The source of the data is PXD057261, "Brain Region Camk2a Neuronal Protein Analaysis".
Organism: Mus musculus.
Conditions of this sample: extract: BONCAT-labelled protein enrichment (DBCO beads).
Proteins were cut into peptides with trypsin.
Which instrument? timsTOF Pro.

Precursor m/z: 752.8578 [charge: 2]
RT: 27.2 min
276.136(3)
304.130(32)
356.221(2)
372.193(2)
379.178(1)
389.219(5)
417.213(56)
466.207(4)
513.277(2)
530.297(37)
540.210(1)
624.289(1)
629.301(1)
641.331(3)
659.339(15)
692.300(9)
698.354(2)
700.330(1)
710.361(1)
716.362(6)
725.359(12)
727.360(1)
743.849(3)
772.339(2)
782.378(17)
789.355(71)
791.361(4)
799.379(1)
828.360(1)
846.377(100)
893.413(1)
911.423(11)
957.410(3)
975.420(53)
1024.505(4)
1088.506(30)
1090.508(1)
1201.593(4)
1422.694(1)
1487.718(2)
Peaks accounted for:
276.136,a2
304.130,b2
379.178,y3
389.219,a3
417.213,b3
466.207,y4
530.297,b4
641.331,b5-H2O
659.339,b5
692.300,y6
698.354,b6-H2O
716.362,b6
725.359,y7-CH4SO
743.849,p-H2O++
782.378,y8-CH4SO
789.355,y7
828.360,y8-H2O
846.377,y8
911.423,y9-CH4SO
957.410,y9-H2O
975.420,y9
1024.505,y10-CH4SO
1088.506,y10
1201.593,y11
Shortlist:
1) (+27.99)-FQILEGPPESM(+15.99)GR	0.85
Mods: formylation on the N-terminus and oxidation on M11
Chemical formula: C65H101N17O22S
Theoretical neutral mass: 1503.7028 Da
Mass error: -1.2 ppm
Backbone bonds with an ion: 8 of 12
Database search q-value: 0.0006
Source protein: Rab GDP dissociation inhibitor alpha (Gdi1, P50396)
Protein positions: 56-68
Neutral mass: 1503.701 Da
Order not shown by the fragments: F1-Q2, P8-E9, M11-R13